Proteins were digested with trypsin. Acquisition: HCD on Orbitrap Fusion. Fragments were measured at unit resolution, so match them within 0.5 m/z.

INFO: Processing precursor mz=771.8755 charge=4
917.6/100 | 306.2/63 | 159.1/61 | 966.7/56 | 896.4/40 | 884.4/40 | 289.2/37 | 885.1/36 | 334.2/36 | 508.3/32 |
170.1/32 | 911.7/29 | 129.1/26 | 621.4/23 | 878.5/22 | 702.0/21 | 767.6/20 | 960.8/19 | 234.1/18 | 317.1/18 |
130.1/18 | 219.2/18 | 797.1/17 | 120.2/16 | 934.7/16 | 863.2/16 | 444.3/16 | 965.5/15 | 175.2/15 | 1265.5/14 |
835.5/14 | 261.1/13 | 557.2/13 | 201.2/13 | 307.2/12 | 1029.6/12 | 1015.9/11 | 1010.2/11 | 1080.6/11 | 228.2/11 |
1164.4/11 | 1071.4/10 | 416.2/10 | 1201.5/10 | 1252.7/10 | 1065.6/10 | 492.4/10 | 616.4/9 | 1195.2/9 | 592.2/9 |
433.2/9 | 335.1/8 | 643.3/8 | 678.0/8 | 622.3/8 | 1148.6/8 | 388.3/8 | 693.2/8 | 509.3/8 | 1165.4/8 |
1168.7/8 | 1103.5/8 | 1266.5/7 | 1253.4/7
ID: WFVFDTETKDLVTVHTDGNEQLSVM[Oxidation]R isolated at M+1
Assignment confidence: 0.90
Competing matches: none
Mods: oxidation on M25
Molecular formula: C136H207N35O45S
Calculated mass: 3082.4706 Da
Share of listed intensity explained: 51%
Cleavages seen: 14 of 25
Protein: Echinoderm microtubule-associated protein-like 1 (Eml1, Q05BC3)
Protein positions: 607-632
Neutral mass: 3083.473 Da (M+1 peak)
Order taken from the database: T6-T8, D10-V14, D17-N19, E20-Q21, S23-M25
Identified fragments:
  175.2 y1
  508.3 y4
  621.4 y5
  878.5 y7
  1164.4 y10
  1265.5 y11
  702.0 y12(2+)
  965.5 y17(2+)
  1029.6 y18(2+)
  1195.2 y21(2+)
  835.5 y22(3+)
  884.4 y23(3+)
  917.6 y24(3+)
  966.7 y25(3+)
  334.2 b2
  433.2 b3
  1103.5 b19(2+)
  306.2 a2
  1252.7 y22(2+) or b10-NH3
  120.2 imm F
  159.1 imm W
  509.3 y4 M+1
  622.3 y5 M+1
  1165.4 y10 M+1
  1266.5 y11 M+1